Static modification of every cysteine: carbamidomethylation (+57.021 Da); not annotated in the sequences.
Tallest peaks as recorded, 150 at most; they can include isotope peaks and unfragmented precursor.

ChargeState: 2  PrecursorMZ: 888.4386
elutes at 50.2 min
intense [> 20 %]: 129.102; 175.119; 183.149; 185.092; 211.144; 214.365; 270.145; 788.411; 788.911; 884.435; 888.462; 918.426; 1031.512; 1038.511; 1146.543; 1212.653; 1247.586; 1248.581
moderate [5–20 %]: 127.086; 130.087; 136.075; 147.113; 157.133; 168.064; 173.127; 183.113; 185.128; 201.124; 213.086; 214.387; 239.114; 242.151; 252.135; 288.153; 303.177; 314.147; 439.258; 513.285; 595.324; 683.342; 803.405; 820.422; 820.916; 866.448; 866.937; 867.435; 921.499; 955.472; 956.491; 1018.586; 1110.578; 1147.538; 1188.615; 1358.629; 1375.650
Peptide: ISSLQTDLDNSEAVQR
Match confidence: 99%
Matched intensity: 33%; Backbone bonds with an ion: 10 of 15; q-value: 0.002; Protein: Rab GTPase-binding effector protein 1 (DPMN_015510, A0A9D4N9A3); Position in protein: 860-875; Neutral mass: 1774.863 Da; Order not fixed by the main ion series: I1-S2, N10-V14
Assigned peaks: 175.119 [y1], 303.177 [y2], 803.405 [y7], 918.426 [y8], 1031.512 [y9], 1146.543 [y10], 1247.586 [y11], 1375.650 [y12], 201.124 [b2], 288.153 [b3], 1358.629 [y12-17], 183.113 [b2-18], 270.145 [b3-18], 955.472 [b9-18], 173.127 [a2], 1147.538 [y10 M+1], 1248.581 [y11 M+1]

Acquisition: Species of origin: Dreissena polymorpha. The proteins underwent trypsin digestion. Instrument for these spectra: Q Exactive.